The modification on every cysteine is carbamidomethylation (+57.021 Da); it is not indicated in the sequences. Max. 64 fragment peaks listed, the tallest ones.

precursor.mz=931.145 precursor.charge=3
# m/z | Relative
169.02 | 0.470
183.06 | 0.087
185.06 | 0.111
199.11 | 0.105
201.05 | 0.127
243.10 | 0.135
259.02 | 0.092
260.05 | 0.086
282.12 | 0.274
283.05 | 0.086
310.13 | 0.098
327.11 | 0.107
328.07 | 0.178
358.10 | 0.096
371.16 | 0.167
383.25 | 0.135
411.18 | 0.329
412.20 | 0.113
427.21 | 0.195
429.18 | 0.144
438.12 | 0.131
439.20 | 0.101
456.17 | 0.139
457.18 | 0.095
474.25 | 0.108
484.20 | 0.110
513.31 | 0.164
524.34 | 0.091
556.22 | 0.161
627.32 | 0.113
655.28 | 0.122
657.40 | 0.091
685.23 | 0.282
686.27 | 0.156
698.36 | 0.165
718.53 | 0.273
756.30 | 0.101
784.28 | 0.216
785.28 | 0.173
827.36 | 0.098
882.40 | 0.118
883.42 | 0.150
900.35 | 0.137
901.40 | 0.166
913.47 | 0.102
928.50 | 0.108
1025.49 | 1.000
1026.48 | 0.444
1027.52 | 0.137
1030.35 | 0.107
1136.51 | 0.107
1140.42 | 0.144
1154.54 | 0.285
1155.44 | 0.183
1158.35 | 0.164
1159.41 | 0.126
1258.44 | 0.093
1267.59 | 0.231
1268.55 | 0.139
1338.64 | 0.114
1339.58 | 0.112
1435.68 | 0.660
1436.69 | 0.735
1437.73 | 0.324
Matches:
#1 AATTEPTEVEEVVPALEPTETLLSEK[Label:13C(6)15N(2)] (prob. 0.99)
Elemental formula: C115[13C]6H199N25[15N]2O47
Monoisotopic mass: 2790.4154 Da
Share of listed intensity explained: 52%
Bond coverage: 13 of 25
Organism: Homo sapiens
Assignments: 327.11 b4-H2O, 371.16 y3, 456.17 b5-H2O, 474.25 b5, 484.20 y4, 513.31 y9^2, 698.36 y6, 718.53 y13^2 or b14-H2O^2, 827.36 y7, 882.40 b9-H2O or y16^2, 900.35 b9, 928.50 y8, 1025.49 y9, 1026.48 y9 iso1, 1136.51 y10-H2O, 1140.42 b11-H2O, 1154.54 y10, 1155.44 y10 iso1, 1158.35 b11, 1159.41 b11 iso1, 1267.59 y11, 1268.55 y11 iso1, 1338.64 y12, 1339.58 y12 iso1, 1435.68 y13, 1436.69 y13 iso1

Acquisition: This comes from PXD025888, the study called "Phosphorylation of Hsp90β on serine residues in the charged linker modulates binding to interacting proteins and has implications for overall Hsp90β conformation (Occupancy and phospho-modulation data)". The origin of the sample is Homo sapiens. Acquired on Orbitrap Fusion. Fragment masses are of low resolution, good to about 0.5 m/z.